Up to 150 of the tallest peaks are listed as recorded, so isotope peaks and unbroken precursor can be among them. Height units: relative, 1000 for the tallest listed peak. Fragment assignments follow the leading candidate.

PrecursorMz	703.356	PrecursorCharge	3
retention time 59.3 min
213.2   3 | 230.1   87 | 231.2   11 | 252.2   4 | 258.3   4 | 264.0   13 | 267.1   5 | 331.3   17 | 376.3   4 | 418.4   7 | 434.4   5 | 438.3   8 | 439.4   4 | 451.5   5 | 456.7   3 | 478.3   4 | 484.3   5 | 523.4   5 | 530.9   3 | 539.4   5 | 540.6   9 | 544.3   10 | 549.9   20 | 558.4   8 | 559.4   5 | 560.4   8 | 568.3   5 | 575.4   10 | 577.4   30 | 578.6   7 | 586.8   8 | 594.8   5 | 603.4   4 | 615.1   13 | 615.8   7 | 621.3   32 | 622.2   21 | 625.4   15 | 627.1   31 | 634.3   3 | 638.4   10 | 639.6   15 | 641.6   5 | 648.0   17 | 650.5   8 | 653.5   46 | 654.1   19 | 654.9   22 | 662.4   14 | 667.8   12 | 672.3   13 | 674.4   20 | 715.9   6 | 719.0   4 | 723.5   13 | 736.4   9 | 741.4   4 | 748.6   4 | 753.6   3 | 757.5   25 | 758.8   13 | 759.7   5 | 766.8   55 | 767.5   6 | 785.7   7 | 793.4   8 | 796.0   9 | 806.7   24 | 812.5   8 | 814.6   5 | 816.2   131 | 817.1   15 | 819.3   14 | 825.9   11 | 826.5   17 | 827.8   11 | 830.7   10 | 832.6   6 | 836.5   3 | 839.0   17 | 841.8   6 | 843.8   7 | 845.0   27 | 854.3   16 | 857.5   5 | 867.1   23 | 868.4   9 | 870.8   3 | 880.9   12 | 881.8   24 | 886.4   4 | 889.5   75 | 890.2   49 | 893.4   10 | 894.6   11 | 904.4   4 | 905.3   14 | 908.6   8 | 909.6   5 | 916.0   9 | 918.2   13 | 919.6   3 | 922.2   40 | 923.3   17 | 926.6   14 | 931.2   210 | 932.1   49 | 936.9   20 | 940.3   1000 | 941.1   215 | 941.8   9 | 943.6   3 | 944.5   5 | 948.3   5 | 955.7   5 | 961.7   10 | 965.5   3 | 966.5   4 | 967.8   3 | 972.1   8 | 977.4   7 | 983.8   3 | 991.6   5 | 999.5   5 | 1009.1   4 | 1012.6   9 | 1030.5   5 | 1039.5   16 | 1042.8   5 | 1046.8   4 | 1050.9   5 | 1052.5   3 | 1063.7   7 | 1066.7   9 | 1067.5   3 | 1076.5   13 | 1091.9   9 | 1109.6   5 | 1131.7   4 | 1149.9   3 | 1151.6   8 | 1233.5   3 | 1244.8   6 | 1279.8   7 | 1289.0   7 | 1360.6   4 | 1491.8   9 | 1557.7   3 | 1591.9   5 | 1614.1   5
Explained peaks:
230.1 → y2+ +PN
577.4 → y5+ +VFT
766.8 → b14++
816.2 → b15++ +V
889.5 → b16++ +F
627.1 → b17+++ +T
922.2 → y8-H2O+
757.5 → b14-H2O++
931.2 → b17-H2O++
940.3 → b17++ or y8+
923.3 → y8-H2O+ 13C
Proposed sequence: EVKVEKPTADAEAYVFTPN
ID confidence: medium, 75%
Also possible: none close
Observed mass: 2107.046 Da

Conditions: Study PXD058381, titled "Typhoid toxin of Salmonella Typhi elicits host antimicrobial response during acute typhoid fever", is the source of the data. Sample: Homo sapiens. Plasma immunodepleted of 14 abundant proteins (MARS-14), acetone precipitated, S-Trap trypsin digestion; nanoLC (125 min gradient, C18) on Orbitrap Elite, label-free quantification with MaxQuant. Sample conditions: material: blood plasma, immunodepleted of 14 abundant proteins. Digestion of the proteins employed trypsin. Run on LTQ Orbitrap Elite, fragmented with CID. Fragment masses are of low resolution, good to about 0.5 m/z.